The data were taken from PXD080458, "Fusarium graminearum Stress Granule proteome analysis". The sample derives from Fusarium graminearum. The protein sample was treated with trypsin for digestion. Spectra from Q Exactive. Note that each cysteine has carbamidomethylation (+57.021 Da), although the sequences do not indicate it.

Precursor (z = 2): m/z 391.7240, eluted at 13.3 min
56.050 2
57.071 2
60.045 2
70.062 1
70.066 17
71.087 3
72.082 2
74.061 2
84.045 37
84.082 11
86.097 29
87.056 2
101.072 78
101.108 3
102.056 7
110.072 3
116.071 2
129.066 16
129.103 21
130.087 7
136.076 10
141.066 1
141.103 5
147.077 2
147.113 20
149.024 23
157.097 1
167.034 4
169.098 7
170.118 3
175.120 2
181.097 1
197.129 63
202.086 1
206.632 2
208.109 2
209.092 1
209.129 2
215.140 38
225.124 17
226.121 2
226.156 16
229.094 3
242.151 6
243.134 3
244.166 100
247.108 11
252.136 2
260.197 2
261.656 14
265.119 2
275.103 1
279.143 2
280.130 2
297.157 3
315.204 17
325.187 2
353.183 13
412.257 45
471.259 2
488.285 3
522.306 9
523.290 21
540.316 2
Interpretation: EIQPAPK
Estimated confidence: 99%
Modified residues: none; Calculated monoisotopic mass: 781.4334 Da; Mass error: +0.1 ppm; Intensity explained: 72%; Bonds covered: 5 of 6; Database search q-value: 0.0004; From protein: Translation machinery-associated protein 20 (FUG_LOCUS133181, A0A2H3GEC1); Neutral mass: 781.433 Da
Identified fragments: 147.113 -> y1 +K; 244.166 -> y2 +P; 315.204 -> y3 +A; 412.257 -> y4 +P; 206.632 -> y4(2+); 540.316 -> y5 +Q; 243.134 -> b2 +EI; 129.103 -> y1-H2O; 130.087 -> y1-NH3; 226.156 -> y2-H2O; 523.290 -> y5-NH3; 225.124 -> b2-H2O; 353.183 -> b3-H2O; 102.056 -> a1; 215.140 -> a2; 141.103 -> PA-CO internal; 169.098 -> PA internal; 226.121 -> QP internal; 242.151 -> IQ internal; 297.157 -> QPA internal; 70.066 -> immonium P; 84.045 -> immonium E-H2O; 84.082 -> immonium K-NH3; 86.097 -> immonium L/I; 101.072 -> immonium Q; 101.108 -> immonium K